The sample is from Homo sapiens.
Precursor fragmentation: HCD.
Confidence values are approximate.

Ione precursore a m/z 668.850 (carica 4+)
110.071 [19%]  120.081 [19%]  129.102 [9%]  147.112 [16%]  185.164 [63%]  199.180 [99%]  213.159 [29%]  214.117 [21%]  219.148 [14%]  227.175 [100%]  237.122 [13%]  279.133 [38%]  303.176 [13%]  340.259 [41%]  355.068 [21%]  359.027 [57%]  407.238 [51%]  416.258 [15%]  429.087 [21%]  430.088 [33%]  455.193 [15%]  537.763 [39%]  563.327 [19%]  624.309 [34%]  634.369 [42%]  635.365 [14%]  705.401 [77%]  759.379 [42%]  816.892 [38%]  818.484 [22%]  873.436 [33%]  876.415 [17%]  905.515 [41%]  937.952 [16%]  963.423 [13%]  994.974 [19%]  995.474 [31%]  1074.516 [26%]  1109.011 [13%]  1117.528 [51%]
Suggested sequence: IILVSSANEIDVRPC[+57.0215]PLNPNEHKG 90%
Chemical formula: C115H190N34O37S | Matched intensity: 39% | Cleavages seen: 8 of 23 | From protein: Interleukin-1 receptor type 1 (IL1R1, P14778) | Residues: 30-53 | Observed mass: 2671.371 Da
Annotated peaks: y13²⁺ 759.379; y14²⁺ 816.892; y15²⁺ 873.436; y16²⁺ 937.952; y17²⁺ 994.974; y20²⁺ 1117.528; b2 227.175; b3 340.259; y20-NH3²⁺ 1109.011; a2 199.180; imm. H 110.071; y17²⁺ isotope 995.474